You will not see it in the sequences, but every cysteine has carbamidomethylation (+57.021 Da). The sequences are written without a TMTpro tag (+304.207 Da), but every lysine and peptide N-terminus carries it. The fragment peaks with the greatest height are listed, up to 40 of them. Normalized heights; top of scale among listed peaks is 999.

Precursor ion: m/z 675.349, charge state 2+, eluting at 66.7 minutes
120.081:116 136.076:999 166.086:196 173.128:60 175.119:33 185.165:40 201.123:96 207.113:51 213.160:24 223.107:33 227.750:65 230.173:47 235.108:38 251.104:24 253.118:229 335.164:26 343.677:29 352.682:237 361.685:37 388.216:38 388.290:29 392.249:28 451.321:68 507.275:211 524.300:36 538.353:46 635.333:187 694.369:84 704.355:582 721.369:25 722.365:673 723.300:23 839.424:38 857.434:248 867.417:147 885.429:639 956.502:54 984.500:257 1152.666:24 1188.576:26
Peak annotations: immonium F = 120.081 | immonium Y = 136.076 | y1 = 166.086 | internal-IS-CO = 173.128 | internal-VI-CO = 185.165 | internal-IS = 201.123 | internal-VI = 213.160 | internal-SY-CO = 223.107 | y2-H2O = 235.108 | internal-SY = 251.104 | y2 = 253.118 | b1 = 392.249 | b2 = 507.275 | b3 = 635.333 | a4 = 694.369 | b4-H2O = 704.355 | b4 = 722.365 | a5 = 857.434 | b5-H2O = 867.417 | b5 = 885.429 | a6 = 956.502 | b6 = 984.500
Peptide call: SDQSYVISF [99%]
Modified residues: only the fixed ones
Share of listed intensity explained: 85%
Measured neutral mass: 1348.683 Da
Termini: one end was not made by the enzyme
Stretches of unproven order: none

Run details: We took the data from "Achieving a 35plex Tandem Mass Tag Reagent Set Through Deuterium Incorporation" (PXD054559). The biological source of the sample is Homo sapiens. Protein cleavage by trypsin. Tandem mass spectra were obtained by HCD.